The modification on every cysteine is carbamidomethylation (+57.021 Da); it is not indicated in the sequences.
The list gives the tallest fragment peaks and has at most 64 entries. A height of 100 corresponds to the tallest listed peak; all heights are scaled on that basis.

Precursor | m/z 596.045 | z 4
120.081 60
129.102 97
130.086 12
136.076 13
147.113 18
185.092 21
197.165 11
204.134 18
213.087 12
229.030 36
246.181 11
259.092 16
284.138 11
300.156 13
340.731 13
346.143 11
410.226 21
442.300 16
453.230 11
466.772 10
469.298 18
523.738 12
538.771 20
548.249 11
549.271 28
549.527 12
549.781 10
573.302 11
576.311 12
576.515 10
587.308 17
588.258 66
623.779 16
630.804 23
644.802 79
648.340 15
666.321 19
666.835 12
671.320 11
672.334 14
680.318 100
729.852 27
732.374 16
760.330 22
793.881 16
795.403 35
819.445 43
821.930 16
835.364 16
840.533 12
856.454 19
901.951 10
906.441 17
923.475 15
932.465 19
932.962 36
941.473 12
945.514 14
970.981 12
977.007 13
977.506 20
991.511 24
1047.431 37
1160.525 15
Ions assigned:
204.134 → y(2)
549.271 → y(5)
648.340 → y(6)
795.403 → y(7)
923.475 → y(8)
523.738 → b(9)++
588.258 → b(10)++
644.802 → b(11)++
680.318 → b(12)++
729.852 → b(13)++
793.881 → b(14)++
906.441 → y(8)-NH3
453.230 → y(8)-H2O++
538.771 → y(10)-NH3++
671.320 → b(12)-H2O++
346.143 → int VDM
120.081 → Imm-F
Proposed sequence: KEAQSRCGEEIAVQFVDMVKG
ID confidence: very likely
Matched intensity: 38%
Bonds covered: 9 of 20
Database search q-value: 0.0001
Organism: Homo sapiens
Measured neutral mass: 2380.151 Da
Residues whose order the peaks leave open: K1-E9, D17-V19, K20-G21

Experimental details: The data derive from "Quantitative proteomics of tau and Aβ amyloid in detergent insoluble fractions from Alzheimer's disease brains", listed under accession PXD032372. Sample organism: Homo sapiens. The sample: material: frontal cortex; clinical group: Alzheimer's disease. The enzyme used for digestion was Lys-N. The mass spectrometer used was Orbitrap Eclipse, with HCD as the fragmentation method.